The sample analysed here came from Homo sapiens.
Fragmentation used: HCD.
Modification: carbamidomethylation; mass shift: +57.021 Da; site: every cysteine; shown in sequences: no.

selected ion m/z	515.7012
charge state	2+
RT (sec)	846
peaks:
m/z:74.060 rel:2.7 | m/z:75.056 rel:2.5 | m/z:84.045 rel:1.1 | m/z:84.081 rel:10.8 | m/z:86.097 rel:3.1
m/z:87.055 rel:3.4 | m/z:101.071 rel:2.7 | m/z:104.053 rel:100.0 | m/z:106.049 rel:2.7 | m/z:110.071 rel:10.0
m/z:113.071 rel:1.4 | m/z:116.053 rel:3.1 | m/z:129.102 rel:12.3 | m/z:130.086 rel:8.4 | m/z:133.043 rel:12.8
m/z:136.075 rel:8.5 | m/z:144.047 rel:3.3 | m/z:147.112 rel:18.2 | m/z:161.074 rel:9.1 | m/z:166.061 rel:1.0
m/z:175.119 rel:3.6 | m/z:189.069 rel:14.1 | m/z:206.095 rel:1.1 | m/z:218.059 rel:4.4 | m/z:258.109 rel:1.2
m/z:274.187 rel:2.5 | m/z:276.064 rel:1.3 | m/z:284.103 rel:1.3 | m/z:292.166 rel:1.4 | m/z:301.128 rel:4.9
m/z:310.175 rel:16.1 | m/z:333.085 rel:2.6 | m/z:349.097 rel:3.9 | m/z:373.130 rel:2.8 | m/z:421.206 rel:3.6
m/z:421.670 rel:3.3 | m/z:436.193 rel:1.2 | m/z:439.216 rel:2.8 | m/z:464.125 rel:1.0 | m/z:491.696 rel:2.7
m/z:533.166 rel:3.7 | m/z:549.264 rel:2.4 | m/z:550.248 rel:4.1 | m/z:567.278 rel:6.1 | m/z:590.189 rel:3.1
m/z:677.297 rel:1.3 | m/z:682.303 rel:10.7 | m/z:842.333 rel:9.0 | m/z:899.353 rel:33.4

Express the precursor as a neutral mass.
That works out to 1029.388 Da: (m/z − 1.00728) × 2.

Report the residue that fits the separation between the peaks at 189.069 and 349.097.
Gap 160.028: cysteine (C) with carbamidomethylation, residue mass 160.031.

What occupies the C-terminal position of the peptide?
Lysine, K.

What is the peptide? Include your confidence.
MGCDQEYK (99%)

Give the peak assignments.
{"y1": 147.112, "y2": 310.175, "y3": 439.216, "y4": 567.278, "y5": 682.303, "y6": 842.333, "y6(2+)": 421.670, "y7": 899.353, "b2": 189.069, "b3": 349.097, "b4": 464.125, "y1-H2O": 129.102, "y1-NH3": 130.086, "y2-H2O": 292.166, "y3-H2O": 421.206, "y4-H2O": 549.264, "y4-NH3": 550.248, "a2": 161.074, "internal GC": 218.059, "internal QE": 258.109, "internal CD": 276.064, "internal GCD": 333.085, "internal CDQE": 533.166, "imm. E-H2O": 84.045, "imm. K-NH3": 84.081, "imm. Q": 101.071, "imm. M": 104.053, "imm. C(cam)": 133.043, "imm. Y": 136.075}

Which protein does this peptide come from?
U5 small nuclear ribonucleoprotein 200 kDa helicase (SNRNP200, O75643), residues 2114 to 2121.